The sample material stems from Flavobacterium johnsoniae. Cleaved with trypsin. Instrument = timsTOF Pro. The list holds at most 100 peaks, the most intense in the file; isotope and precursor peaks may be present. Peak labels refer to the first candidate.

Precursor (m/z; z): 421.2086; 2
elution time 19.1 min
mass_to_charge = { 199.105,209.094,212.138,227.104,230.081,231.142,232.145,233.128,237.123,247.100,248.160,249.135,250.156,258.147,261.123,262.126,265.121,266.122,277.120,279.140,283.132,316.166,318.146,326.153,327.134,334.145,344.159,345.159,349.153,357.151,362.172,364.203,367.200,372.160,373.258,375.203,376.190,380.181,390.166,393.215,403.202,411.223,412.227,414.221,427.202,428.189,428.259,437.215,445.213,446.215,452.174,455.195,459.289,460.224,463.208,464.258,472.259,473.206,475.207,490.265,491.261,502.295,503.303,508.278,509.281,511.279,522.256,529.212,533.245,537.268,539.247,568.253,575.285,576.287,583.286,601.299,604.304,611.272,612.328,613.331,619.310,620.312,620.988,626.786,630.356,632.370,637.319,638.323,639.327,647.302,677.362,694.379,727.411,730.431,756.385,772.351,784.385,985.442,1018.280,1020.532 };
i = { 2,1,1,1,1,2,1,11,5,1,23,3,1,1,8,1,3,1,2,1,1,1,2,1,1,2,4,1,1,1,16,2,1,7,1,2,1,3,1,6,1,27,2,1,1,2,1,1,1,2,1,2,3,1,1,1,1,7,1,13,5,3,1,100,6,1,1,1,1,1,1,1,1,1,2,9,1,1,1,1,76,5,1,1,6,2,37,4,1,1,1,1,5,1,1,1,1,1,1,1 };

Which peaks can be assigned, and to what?
  248.160 y2
  411.223 y3
  508.278 y4
  637.319 y5
  784.385 y6
  393.215 y3-18
  490.265 y4-18
  619.310 y5-18
  209.094 int(EP-18)
  227.104 int(EP)
  233.128 int(PY-28)
  261.123 int(PY)
  277.120 int(FE)
  344.159 int(PYT-18)
  362.172 int(PYT)
  390.166 int(EPY)
  262.126 int(PY) isotope
  345.159 int(PYT-18) isotope
  412.227 y3 isotope
  509.281 y4 isotope
  620.312 y5-18 isotope
  638.323 y5 isotope
  639.327 y5 2nd isotope

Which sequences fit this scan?
GFEPYTK, very high
Likely also present: LPQEVVR [z=2] - y3 373.258, y4 502.295, y5 630.356, y6 727.411